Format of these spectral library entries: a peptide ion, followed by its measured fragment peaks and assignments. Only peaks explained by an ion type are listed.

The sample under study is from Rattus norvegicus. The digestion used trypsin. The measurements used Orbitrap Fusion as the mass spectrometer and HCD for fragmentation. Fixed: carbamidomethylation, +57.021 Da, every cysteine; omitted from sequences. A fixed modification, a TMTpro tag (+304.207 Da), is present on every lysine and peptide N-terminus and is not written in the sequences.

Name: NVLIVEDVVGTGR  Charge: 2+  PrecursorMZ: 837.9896
158.092/9.4 <y1-17>
175.119/13.1 <y1>
215.114/5.5 <y2-17>
229.118/2.7 <int. VE>
232.140/6.0 <y2>
305.214/12.8 <whole tag>
333.188/3.8 <y3>
344.145/6.3 <int. VED>
373.183/9.1 <y4-17>
390.209/11.9 <y4>
391.262/5.3 <a1>
419.257/52.2 <b1>
443.214/2.7 <int. VEDV>
457.229/4.7 <int. IVED>
472.252/3.0 <y5-17>
489.277/11.3 <y5>
490.330/14.3 <a2>
518.326/35.8 <b2>
571.319/2.7 <y6-17>
588.346/100.0 <y6>
603.414/3.4 <a3>
631.409/45.1 <b3>
686.346/3.3 <y7-17>
703.373/25.2 <y7>
716.498/3.0 <a4>
744.494/29.7 <b4>
829.477/2.7 <precursor-17(2+)>
832.415/6.3 <y8>
843.561/7.6 <b5>
931.484/12.5 <y9>
1044.568/15.1 <y10>
1087.631/13.6 <b7>
1157.650/11.7 <y11>
1256.719/8.4 <y12>
Chance of being right: 0.99

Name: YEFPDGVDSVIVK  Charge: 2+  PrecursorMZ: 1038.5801
120.081/6.9 <imm(F)>
136.076/7.5 <imm(Y)>
213.087/6.1 <int. PD>
270.108/6.7 <int. PDG>
305.214/36.2 <whole tag>
369.177/11.7 <int. PDGV>
440.282/29.2 <a1>
451.319/100.0 <y1>
468.277/51.7 <b1>
484.204/19.3 <int. PDGVD>
550.388/41.6 <y2>
569.324/11.4 <a2>
597.320/69.7 <b2>
663.473/24.3 <y3>
716.393/21.2 <a3>
744.388/46.9 <b3>
849.571/10.2 <y5>
956.466/15.1 <b5>
1013.490/7.3 <b6>
1120.691/5.8 <y8>
1227.581/6.8 <b8>
Chance of being right: 0.99

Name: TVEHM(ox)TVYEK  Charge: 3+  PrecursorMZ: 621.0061
136.076/7.2 <imm(Y)>
231.080/3.2 <int. M(ox)T-18>
249.090/5.5 <int. M(ox)T>
249.098/5.6 <int. EH-18>
267.108/5.3 <int. EH>
285.101/3.4 <int. HM(ox)>
305.214/14.4 <whole tag>
377.214/3.7 <b4-18(2+)>
386.219/44.6 <b4(2+)>
406.262/22.1 <b1>
451.319/64.8 <y1>
459.737/10.8 <b5(2+)>
477.336/5.0 <a2>
487.320/4.6 <b2-18>
501.256/14.6 <b6-18(2+)>
505.330/25.7 <b2>
510.261/3.4 <b6(2+)>
562.351/7.0 <y2-18>
580.362/25.0 <y2>
606.377/10.2 <a3>
634.372/100.0 <b3>
743.425/37.1 <y3>
771.431/13.1 <b4>
842.494/8.9 <y4>
943.541/6.8 <y5>
Chance of being right: 0.99